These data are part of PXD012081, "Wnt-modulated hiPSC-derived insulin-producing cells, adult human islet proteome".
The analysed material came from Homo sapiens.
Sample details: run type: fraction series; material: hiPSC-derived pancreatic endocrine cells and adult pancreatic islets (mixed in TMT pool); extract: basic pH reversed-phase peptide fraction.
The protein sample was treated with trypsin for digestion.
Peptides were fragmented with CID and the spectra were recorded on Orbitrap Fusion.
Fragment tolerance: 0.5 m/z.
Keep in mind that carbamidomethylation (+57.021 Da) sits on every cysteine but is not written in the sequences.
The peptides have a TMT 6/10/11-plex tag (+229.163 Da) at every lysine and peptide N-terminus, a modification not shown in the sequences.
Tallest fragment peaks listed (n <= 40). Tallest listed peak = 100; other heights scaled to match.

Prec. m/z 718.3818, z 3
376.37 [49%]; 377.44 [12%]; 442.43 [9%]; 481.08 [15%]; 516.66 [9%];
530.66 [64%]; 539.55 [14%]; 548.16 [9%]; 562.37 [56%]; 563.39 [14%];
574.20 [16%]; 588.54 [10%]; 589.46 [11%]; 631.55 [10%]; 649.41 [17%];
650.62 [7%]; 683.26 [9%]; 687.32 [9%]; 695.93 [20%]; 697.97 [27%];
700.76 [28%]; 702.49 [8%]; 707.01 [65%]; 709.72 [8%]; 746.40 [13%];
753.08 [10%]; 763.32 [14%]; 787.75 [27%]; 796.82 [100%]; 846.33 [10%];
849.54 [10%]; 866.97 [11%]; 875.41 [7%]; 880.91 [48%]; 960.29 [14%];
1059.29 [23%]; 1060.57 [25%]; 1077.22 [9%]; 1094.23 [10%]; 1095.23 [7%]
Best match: VIFQENVSDENSWK (confidence 99%)
Elemental formula: C91[13C]8H151N21[15N]2O30 | Monoisotopic mass: 2152.1206 Da | Bond coverage: 10 of 13 | Taxon: Homo sapiens | Measured neutral mass: 2152.124 Da | Order not shown by the fragments: V1-I2, Q4-E5, N6-V7
Matched peaks: 376.37 = y1, 562.37 = y2, 649.41 = y3, 763.32 = y4, 548.16 = y7²⁺, 442.43 = b2, 589.46 = b3, 846.33 = b5, 530.66 = b7²⁺, 574.20 = b8²⁺, 631.55 = b9²⁺, 695.93 = b10²⁺, 753.08 = b11²⁺, 796.82 = b12²⁺, 746.40 = y4-NH3, 875.41 = y5-NH3, 588.54 = y8-H2O²⁺, 709.72 = y10-H2O²⁺, 377.44 = y1 iso1, 563.39 = y2 iso1